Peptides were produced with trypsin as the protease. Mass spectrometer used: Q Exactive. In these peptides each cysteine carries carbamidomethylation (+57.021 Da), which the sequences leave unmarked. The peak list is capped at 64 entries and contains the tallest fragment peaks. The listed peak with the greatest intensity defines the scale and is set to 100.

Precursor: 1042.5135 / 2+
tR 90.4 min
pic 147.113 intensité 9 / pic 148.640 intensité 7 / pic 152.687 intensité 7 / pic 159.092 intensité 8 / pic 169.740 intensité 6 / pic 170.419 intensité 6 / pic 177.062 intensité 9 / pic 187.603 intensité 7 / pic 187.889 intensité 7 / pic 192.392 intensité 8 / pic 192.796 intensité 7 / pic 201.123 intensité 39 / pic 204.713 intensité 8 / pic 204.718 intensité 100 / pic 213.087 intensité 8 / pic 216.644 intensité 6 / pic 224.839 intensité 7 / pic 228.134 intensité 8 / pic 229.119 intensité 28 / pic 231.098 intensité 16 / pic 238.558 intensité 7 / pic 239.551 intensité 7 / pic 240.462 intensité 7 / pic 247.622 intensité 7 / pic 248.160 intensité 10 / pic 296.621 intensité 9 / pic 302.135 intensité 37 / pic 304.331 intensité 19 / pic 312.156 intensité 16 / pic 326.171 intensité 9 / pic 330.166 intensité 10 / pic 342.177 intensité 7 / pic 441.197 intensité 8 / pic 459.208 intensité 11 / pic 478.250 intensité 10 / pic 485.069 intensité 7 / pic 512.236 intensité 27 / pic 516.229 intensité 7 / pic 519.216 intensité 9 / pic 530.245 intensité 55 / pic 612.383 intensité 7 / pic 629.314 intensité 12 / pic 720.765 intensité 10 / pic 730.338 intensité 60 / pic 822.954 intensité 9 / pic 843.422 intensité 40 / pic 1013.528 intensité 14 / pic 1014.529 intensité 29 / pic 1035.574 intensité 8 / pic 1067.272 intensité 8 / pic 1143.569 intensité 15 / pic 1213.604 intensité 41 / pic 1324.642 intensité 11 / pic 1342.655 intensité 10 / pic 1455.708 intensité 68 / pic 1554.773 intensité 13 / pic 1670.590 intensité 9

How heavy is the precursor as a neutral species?
It comes to 2083.012 Da, via (m/z − 1.00728) × 2.

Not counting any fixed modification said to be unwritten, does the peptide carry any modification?
The answer is no.

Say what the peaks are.
147.113,y1 +K
248.160,y2 +T
478.250,y4 +TE
730.338,y6 +HD
843.422,y7 +I
1013.528,y9 +GI
1213.604,y11 +AE
1455.708,y13 +NQ
1554.773,y14 +V
229.119,b2 +DL
330.166,b3 +T
459.208,b4 +E
530.245,b5 +A
629.314,b6 +V
1324.642,y12-NH3
312.156,b3-H2O
441.197,b4-H2O
512.236,b5-H2O
201.123,a2
213.087,int TE-H2O
231.098,int TE
302.135,int TEA
342.177,int VNQ

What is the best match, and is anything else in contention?
1. DLTEAVNQAEGIIHDTETK	near certain

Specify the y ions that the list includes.
y1, y2, y4, y6, y7, y9, y11, y13 and y14.

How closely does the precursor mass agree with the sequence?
The calculated m/z is 1042.5107, so the error is +2.6 ppm.